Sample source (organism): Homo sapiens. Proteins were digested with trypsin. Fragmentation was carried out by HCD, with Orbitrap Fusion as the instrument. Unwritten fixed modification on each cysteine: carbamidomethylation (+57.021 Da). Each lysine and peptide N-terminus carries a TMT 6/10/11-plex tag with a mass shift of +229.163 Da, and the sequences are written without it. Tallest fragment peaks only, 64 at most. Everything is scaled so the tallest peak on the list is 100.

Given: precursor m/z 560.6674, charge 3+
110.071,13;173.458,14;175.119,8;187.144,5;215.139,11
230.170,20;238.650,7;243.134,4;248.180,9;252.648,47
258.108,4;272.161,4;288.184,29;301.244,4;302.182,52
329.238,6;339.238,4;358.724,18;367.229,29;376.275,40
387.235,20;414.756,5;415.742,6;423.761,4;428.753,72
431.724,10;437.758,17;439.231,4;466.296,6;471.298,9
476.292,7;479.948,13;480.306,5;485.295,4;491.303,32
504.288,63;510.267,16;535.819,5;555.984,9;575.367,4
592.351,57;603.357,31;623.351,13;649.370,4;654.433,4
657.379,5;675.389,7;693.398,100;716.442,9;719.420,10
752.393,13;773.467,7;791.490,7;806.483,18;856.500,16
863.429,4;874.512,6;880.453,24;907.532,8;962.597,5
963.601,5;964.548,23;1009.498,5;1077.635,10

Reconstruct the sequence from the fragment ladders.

From precursor m/z 560.6674 and charge 3+, the neutral mass comes to 1678.980 Da.

y ladder as read from the C-terminus, with water plus a proton (19.018) as the base:
y1 376.275: +357.257 = K(+229.16)
y2 491.303: +115.028 = D
y3 592.351: +101.048 = T
y4 693.398: +101.047 = T
y5 806.483: +113.085 = L/I
y6 907.532: +101.049 = T
y7 964.548: +57.016 = G
y8 1077.635: +113.087 = L/I
The last y ion falls 602.35 short of MH+, which corresponds to a gap, left open

The b series is read from the N-terminus and starts from a proton (1.007):
b1 367.229: +366.222 = H with the terminal +229.16
b2 504.288: +137.059 = H
b3 603.357: +99.069 = V
b4 716.442: +113.085 = L/I
b5 773.467: +57.025 = G
b6 874.512: +101.045 = T

The peptide assignment is HHVLGTITTDK, for which the calculated mass is 1678.977 Da. Telling L from I takes more than these masses.

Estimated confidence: near certain, 99%
Fragment ions: 110.071 is immonium H; 187.144 is TI-CO internal; 215.139 is TI internal; 230.170 is cleaved tag; 252.648 is b2++; 272.161 is LGT internal; 302.182 is b3++; 339.238 is a1; 358.724 is b4++; 367.229 is b1; 376.275 is y1; 387.235 is b5++; 428.753 is b6-H2O++; 437.758 is b6++; 476.292 is a2; 485.295 is b7-H2O++; 491.303 is y2; 504.288 is b2; 535.819 is b8-H2O++; 575.367 is a3; 592.351 is y3; 603.357 is b3; 657.379 is y10++; 675.389 is y4-H2O; 693.398 is y4; 716.442 is b4; 773.467 is b5; 806.483 is y5; 856.500 is b6-H2O; 874.512 is b6; 907.532 is y6; 964.548 is y7; 1077.635 is y8